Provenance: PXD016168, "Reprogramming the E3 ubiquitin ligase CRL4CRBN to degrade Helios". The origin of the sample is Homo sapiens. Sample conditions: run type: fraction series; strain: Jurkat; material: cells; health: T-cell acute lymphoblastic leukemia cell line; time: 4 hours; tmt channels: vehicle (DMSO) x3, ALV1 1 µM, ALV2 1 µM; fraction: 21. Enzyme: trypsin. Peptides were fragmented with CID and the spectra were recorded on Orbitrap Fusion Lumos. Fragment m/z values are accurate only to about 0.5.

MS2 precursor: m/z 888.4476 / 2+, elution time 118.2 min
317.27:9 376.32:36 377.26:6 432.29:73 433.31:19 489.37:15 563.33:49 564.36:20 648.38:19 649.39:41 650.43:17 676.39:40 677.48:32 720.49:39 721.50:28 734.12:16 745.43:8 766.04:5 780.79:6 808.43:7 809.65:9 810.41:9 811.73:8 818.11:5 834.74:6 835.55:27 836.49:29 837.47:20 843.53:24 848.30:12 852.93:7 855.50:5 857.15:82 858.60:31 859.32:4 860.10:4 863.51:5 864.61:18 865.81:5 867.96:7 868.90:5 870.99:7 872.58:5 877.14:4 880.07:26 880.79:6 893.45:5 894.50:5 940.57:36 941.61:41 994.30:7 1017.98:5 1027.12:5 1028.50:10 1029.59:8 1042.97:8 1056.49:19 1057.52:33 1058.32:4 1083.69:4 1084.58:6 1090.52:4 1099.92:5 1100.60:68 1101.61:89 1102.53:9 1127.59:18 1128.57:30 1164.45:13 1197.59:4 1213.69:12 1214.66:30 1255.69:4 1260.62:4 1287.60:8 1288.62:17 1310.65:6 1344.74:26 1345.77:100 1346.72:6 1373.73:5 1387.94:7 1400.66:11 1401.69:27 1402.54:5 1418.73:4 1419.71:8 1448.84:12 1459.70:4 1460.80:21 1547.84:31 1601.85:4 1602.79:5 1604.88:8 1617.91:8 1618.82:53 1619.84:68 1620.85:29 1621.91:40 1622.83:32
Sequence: (tmt)-SDMIC(cam)GYAC(cam)LK(tmt) (secure)
Mods: a TMT 6/10/11-plex tag on the N-terminus, carbamidomethylation on C5, carbamidomethylation on C9 and a TMT 6/10/11-plex tag on K11
Precursor error: -0.9 ppm
Matched intensity: 34%
Bond coverage: 10 of 10
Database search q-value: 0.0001
From protein: Caspase-2 (CASP2, P42575)
Residues the ladder does not order: none
Fragment ions: 432.29 b2; 1100.60 y7; 563.33 b3; 649.39 y3; 676.39 b4; 720.49 y4; 940.57 y6; 376.32 y1; 836.49 b5; 1344.74 y9; 564.36 b3 M+1; 433.31 b2 M+1; 648.38 a4; 1056.49 b7; 1127.59 b8; 650.43 y3 M+1; 489.37 y2; 1213.69 y8; 1400.66 b10; 1028.50 a7; 317.27 b1; 1287.60 b9; 808.43 a5; 377.26 y1 M+1; 893.45 b6; 1459.70 y10